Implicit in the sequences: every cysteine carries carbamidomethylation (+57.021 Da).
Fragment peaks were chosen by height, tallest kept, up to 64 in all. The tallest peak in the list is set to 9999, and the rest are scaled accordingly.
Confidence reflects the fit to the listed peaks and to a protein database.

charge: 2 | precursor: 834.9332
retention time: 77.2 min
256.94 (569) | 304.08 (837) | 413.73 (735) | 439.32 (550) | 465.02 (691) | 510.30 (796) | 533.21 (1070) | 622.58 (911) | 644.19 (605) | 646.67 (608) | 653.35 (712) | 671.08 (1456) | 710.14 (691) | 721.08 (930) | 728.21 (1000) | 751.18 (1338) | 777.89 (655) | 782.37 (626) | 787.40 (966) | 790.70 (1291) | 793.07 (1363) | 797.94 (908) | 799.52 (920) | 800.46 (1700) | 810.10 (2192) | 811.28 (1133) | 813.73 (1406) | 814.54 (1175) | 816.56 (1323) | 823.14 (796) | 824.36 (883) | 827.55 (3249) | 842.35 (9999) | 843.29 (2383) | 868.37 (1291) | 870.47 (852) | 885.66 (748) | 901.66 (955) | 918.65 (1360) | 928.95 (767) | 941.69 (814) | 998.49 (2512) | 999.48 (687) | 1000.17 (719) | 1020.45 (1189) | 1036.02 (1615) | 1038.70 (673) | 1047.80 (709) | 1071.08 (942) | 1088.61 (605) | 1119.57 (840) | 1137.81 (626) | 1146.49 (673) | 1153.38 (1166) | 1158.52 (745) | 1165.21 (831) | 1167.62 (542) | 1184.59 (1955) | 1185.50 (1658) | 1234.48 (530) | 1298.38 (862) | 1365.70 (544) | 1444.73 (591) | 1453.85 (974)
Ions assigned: y2 = 304.08; y5 = 533.21; y8 = 842.35; y9 = 941.69; y10 = 998.49; y11 = 1184.59; b5 = 671.08; b6 = 728.21; b7 = 827.55; b13 = 1365.70; y8-H2O = 824.36; y11-NH3 = 1167.62; b5-H2O = 653.35; b6-H2O = 710.14; y8 isotope = 843.29; y10 isotope = 999.48; y11 isotope = 1185.50
Call: EELIWGVPLVGGDER
Conf.: 90%
Modifications: none
Theoretical neutral mass: 1667.8519 Da
Error: -0.0 ppm
Share of listed intensity explained: 41%
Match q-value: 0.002
Order not fixed by the main ion series: E1-I4, P8-V10, G11-D13, E14-R15

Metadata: Proteins were proteolysed with trypsin. The technique used to fragment the peptides was CID. Fragment m/z values are accurate only to about 0.5.